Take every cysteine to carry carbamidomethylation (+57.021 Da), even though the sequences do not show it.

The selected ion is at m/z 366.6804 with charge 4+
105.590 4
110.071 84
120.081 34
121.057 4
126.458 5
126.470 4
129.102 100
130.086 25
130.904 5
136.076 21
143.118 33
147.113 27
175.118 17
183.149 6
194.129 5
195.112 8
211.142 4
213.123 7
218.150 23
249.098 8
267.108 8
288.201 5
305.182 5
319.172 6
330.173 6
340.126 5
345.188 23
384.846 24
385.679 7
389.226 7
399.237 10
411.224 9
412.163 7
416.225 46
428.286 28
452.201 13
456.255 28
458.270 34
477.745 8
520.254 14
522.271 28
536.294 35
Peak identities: 175.118 [y1+ +R] | 522.271 [y4+ +LM[Oxidation]S] | 330.173 [y5++ +H] | 452.201 [y7++ +DE] | 389.226 [b3+ +KM[Oxidation]L] | 195.112 [b3++] | 345.188 [y3-CH4SO+] | 458.270 [y4-CH4SO+] | 385.679 [y6-H2O++] | 110.071 [immonium H]
Peptide: KM[Oxidation]LTADEHLM[Oxidation]SR
Chance of being right: 0.90
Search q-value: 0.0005
Source protein: Fe2OG dioxygenase domain-containing protein (SMACR_04050, A0A8S8ZRS4)
Position in protein: 337-348
Precursor neutral mass: 1462.692 Da
Order not fixed by the main ion series: K1-L3, T4-A5, D6-E7, L9-S11
Further peaks fit a co-eluting peptide: REIHFPSGR/3 at m/z 366.87, with 319.172 [y3+] | 399.237 [b3+] | 416.225 [y4+] | 536.294 [b4+]

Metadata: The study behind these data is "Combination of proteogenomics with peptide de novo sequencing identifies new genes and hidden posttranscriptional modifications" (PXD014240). The sample originates from Sordaria macrospora. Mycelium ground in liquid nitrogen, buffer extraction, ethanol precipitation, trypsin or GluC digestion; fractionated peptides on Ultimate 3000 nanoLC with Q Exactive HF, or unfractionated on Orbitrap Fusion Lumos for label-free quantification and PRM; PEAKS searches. Recorded for this sample: strain: R19027 (wild type); genotype: wild type; genome: PRJNA391581; material: mycelium; time: 7 days; medium: BMM liquid medium; method: trypsin digestion, pH 8. Cleaved with trypsin.